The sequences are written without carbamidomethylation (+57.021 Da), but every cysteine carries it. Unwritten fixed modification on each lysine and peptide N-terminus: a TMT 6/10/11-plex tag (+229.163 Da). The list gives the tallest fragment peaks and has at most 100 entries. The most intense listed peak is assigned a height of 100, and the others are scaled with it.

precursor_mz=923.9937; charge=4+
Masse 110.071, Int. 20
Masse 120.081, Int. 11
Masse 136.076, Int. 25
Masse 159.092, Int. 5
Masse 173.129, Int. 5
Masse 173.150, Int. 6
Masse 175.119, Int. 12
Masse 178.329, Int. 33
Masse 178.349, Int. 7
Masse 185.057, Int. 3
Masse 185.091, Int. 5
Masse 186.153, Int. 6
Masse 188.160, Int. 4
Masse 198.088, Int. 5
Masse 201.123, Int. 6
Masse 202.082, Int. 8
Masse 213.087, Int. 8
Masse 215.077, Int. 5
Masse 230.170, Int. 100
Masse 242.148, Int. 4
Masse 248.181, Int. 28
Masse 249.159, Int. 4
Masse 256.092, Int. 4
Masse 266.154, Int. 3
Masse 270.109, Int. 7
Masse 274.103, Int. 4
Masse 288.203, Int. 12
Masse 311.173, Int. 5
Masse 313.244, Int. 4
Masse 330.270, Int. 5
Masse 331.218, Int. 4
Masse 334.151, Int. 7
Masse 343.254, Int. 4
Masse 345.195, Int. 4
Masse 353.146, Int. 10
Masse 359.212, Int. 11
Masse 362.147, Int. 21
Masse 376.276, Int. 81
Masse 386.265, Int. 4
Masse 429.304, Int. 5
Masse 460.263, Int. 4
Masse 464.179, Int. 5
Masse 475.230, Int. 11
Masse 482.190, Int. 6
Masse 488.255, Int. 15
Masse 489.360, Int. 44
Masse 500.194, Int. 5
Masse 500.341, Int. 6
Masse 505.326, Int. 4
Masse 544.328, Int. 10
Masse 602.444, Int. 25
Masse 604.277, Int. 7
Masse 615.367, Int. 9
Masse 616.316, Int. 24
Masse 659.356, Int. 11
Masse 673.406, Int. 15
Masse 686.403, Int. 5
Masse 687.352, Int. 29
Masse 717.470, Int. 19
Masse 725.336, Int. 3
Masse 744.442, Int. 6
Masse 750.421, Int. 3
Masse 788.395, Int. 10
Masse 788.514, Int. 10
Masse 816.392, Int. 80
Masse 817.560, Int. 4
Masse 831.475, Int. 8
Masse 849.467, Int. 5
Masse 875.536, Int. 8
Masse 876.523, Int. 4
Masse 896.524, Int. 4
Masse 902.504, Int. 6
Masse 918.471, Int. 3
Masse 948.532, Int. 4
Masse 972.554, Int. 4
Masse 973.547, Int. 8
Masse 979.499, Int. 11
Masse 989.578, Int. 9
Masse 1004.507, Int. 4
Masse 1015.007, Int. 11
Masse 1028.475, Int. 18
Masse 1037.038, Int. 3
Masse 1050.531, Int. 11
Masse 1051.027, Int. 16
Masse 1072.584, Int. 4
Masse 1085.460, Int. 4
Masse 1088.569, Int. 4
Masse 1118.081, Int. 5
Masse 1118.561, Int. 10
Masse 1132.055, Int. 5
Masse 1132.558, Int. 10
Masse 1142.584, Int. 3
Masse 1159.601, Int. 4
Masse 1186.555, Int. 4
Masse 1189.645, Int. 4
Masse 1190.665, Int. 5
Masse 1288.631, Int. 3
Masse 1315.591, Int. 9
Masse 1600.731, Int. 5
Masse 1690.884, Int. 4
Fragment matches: 376.276 y1 | 489.360 y2 | 602.444 y3 | 717.470 y4 | 788.514 y5 | 875.536 y6 | 989.578 y7 | 359.212 b1 | 488.255 b2 | 616.316 b3 | 687.352 b4 | 816.392 b5 | 1028.475 b7 | 1186.555 b9 | 1315.591 b10 | 1600.731 b13 | 979.499 b14 2+ | 1015.007 b15 2+ | 1050.531 b16 2+ | 1132.055 b17 2+ | 972.554 y7-NH3 | 331.218 a1 | 460.263 a2 | 659.356 a4 | 788.395 a5 | 173.129 internal SL-CO | 185.091 internal PD-CO | 201.123 internal SL | 202.082 internal NS | 213.087 internal PD | 242.148 internal LQ | 256.092 internal DGT-H2O | 270.109 internal PDG | 274.103 internal DGT | 429.304 internal KA | 500.341 internal KAA | 544.328 internal ADK | 615.367 internal ADKA | 136.076 Y immonium | 230.170 tag ion | 1051.027 b16 2+ isotope | 1132.558 b17 2+ isotope
Best hit: EEQAEPDGTEVADKAAYLQSLNSADLLK, secure, 99%
Formula: C152[13C]12H265N36[15N]3O56
Calculated mass: 3691.9401 Da
Share of listed intensity explained: 63%
Cleavages seen: 20 of 27
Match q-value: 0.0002
Order not fixed by the main ion series: P6-D7, G8-T9, V11-D13, L18-L21

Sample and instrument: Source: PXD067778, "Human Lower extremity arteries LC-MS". The sample under study is from Homo sapiens. Recorded for this sample: material: lower extremity artery. The proteins underwent trypsin digestion. Run on TripleTOF 5600, fragmented with HCD.